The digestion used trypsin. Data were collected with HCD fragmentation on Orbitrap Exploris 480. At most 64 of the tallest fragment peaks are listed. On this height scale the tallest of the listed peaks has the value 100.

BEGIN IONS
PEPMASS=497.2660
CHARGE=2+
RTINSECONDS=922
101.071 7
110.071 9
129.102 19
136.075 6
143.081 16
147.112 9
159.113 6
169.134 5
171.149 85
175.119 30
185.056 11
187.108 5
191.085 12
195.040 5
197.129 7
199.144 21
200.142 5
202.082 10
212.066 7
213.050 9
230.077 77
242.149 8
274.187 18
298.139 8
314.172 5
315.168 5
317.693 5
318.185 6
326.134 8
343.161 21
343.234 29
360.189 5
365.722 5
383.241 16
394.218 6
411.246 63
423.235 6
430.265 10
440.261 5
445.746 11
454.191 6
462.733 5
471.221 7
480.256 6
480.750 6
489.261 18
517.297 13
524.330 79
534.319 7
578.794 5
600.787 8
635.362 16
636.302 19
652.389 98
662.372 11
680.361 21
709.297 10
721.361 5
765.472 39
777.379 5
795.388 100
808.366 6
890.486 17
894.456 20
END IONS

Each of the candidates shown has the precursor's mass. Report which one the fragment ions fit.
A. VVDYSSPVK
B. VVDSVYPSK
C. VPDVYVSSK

Best fit: A
Number of matched b and y ions: 9 for A, 6 for B and 3 for C.

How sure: near certain
Interpreted peaks: y1 = 147.112, y3 = 343.234, y4 = 430.265, y5 = 517.297, y6 = 680.361, y7 = 795.388, y8 = 894.456, b2 = 199.144, b3 = 314.172, y1-H2O = 129.102, y7-H2O = 777.379, a2 = 171.149, Imm-Y = 136.075